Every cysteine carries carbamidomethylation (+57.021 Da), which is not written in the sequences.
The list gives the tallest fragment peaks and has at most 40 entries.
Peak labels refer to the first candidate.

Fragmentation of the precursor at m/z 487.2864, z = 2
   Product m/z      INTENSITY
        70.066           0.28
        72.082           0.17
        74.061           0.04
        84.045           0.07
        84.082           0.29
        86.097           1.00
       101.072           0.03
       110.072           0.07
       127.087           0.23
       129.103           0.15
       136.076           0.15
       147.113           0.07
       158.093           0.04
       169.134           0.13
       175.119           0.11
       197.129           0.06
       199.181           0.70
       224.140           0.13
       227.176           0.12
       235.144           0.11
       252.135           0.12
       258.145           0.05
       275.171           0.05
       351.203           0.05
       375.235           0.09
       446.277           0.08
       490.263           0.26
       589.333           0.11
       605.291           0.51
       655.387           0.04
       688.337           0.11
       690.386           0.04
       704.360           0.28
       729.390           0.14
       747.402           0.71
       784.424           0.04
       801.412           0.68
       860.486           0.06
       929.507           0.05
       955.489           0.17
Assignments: 147.113 = y(1)+ +K, 275.171 = y(2)+ +Q, 490.263 = y(5)+ +GSA, 589.333 = y(6)+ +V, 690.386 = y(7)+ +T, 747.402 = y(8)+ +G, 860.486 = y(9)+ +I, 227.176 = b(2)+ +LI, 129.103 = y(1)-H2O+, 258.145 = y(2)-NH3+, 729.390 = y(8)-H2O+, 199.181 = a(2)+, 72.082 = imm V, 74.061 = imm T, 84.045 = imm Q-NH3, 84.082 = imm K-NH3, 86.097 = imm L/I, 101.072 = imm Q
Top candidate: LIGTVGSAQK
Reliability: 0.99
Mods: none
Error: -2.2 ppm
Explained intensity: 54%
Backbone bonds with an ion: 7 of 9

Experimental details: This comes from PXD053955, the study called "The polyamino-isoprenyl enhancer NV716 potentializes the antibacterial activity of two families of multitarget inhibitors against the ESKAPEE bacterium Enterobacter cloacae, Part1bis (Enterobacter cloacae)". The sample analysed here came from Enterobacter cloacae. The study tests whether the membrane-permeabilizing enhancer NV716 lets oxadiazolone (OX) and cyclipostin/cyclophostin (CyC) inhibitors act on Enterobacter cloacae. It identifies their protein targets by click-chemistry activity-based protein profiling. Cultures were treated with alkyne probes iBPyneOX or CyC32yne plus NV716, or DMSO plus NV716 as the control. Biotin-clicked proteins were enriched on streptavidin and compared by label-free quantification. Sample conditions: strain: ATCC 23355; material: cell lysate; extract: streptavidin enrichment of click-labelled proteins. Proteolytic enzyme: trypsin. Acquisition instrument: Q Exactive Plus. Processing: isotope clusters collapsed and converted to charge 1; other peaks left as measured.